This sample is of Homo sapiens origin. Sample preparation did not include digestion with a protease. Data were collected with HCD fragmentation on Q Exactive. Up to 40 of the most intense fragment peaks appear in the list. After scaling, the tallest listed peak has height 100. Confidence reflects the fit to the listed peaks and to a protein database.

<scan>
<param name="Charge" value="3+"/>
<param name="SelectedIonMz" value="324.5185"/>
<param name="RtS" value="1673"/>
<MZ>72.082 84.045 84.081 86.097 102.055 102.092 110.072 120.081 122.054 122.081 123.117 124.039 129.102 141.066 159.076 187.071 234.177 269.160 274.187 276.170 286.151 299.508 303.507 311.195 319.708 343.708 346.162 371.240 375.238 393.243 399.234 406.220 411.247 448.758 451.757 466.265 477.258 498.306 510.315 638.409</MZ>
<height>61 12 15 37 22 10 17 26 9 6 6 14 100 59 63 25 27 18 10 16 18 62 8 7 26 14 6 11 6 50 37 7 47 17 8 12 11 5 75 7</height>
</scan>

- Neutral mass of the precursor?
  In daltons, 970.534, from (m/z − 1.00728) × 3.

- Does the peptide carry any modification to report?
  No modification to report.

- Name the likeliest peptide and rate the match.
  GEFKVHRV
Confidence: 99%

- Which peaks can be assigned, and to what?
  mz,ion
510.315,y4
159.076,a2
72.082,imm. V
393.243,y6^2+
411.247,y3
120.081,imm. F
319.708,y5^2+
187.071,b2
102.055,imm. E
448.758,y7-H2O^2+
110.072,imm. H
276.170,int FK
84.081,imm. K-NH3
84.045,imm. E-H2O
274.187,y2
638.409,y5
311.195,y5-NH3^2+
375.238,int FKV

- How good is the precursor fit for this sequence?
  Calc. m/z 324.5189, error -1.2 ppm.

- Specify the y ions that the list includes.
  y2, y3, y4, y5 and y6.